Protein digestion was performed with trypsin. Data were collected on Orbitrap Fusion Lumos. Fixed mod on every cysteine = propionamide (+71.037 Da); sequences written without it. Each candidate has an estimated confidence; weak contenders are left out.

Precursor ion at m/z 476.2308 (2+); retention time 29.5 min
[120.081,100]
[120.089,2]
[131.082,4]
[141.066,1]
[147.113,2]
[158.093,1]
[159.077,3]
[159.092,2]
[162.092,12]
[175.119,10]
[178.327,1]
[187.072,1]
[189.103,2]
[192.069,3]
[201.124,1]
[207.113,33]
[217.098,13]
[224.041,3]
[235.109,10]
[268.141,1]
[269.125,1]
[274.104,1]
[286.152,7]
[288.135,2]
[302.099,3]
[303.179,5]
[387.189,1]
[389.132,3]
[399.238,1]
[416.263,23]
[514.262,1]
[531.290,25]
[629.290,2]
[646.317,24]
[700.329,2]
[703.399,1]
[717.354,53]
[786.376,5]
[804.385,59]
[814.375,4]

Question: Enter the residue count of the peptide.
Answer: A total of 8 residues.

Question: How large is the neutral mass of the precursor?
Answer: Evaluating 2 × (m/z − 1.00728) gives 950.447 Da.

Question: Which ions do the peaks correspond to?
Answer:
175.119 → y1+
303.179 → y2+
416.263 → y3+
531.290 → y4+
646.317 → y5+
717.354 → y6+
804.385 → y7+
235.109 → b2+
158.093 → y1-NH3+
286.152 → y2-NH3+
399.238 → y3-NH3+
514.262 → y4-NH3+
629.290 → y5-NH3+
700.329 → y6-NH3+
786.376 → y7-H2O+
217.098 → b2-H2O+
288.135 → b3-H2O+
207.113 → a2+
131.082 → internal-SA-CO
141.066 → internal-SA-H2O
159.077 → internal-SA
187.072 → internal-AD
274.104 → internal-SAD
302.099 → internal-ADD
389.132 → internal-SADD
120.081 → F immonium

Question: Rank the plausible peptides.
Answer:
1. FSADDIQR (99%)

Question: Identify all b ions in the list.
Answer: b2.

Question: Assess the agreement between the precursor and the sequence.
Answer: Taking 476.2302 as the calculated m/z, the error equals +1.4 ppm.

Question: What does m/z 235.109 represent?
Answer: m/z: 235.109 | Ion: b2+ | Description: the first 2 residues (FS), charge 1+

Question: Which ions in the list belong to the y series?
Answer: y1, y2, y3, y4, y5, y6 and y7.